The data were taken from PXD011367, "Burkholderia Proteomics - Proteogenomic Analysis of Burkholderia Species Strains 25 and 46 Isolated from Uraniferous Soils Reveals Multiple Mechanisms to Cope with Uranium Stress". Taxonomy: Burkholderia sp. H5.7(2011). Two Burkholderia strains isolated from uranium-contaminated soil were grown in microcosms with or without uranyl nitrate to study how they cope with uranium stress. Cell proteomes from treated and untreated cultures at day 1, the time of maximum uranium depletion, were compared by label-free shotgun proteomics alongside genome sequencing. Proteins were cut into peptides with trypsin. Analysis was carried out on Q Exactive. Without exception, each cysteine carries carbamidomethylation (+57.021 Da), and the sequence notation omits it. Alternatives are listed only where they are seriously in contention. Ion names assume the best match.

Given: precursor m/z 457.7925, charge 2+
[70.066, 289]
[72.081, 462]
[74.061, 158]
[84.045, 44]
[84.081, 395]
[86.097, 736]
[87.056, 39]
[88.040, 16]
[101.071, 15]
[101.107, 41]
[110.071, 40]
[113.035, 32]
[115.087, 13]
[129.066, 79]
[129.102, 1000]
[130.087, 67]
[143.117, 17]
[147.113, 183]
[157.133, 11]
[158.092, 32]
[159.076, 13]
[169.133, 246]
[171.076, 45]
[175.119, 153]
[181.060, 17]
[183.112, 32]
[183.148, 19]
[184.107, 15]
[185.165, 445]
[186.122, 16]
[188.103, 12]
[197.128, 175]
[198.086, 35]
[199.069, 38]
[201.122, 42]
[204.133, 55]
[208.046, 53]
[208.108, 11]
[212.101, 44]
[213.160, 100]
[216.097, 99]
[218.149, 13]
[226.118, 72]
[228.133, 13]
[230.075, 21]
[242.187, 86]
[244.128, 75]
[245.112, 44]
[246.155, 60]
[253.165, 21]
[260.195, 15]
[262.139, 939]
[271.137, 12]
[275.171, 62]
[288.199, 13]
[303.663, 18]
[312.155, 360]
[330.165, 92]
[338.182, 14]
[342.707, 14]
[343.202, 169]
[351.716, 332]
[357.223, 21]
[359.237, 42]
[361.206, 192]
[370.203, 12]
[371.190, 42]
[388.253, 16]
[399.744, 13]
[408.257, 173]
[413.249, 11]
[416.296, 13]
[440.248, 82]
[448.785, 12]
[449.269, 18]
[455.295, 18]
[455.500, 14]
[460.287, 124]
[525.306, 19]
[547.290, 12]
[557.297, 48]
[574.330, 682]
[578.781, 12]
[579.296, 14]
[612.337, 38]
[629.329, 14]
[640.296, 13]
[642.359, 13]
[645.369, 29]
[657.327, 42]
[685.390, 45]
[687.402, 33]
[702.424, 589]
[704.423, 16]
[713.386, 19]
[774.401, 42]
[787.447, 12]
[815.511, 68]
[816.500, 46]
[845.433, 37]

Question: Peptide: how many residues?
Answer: 8 residues in total.

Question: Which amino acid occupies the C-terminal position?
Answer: Arginine, written R.

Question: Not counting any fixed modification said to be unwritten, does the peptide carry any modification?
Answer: None to report.

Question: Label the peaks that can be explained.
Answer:
175.119: y1 +R
246.155: y2 +A
359.237: y3 +L
460.287: y4 +T
574.330: y5 +N
702.424: y6 +K
351.716: y6^2
815.511: y7 +L
408.257: y7^2
213.160: b2 +VL
455.295: b4 +KN
158.092: y1-17
342.707: y6-18^2
343.202: y6-17^2
399.744: y7-17^2
185.165: a2
448.785: precursor-18^2
188.103: int. NT-28
198.086: int. NT-18
216.097: int. NT
242.187: int. LK
72.081: V immonium
74.061: T immonium
84.081: K-17 immonium
86.097: L/I immonium
87.056: N immonium
101.107: K immonium

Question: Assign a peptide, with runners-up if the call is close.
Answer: VLKNTLAR (secure, 99%)

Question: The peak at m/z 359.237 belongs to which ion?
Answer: The identity of the m/z 359.237 peak is y3: the last 3 residues (LAR), charge 1+.

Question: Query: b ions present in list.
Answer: b2 and b4.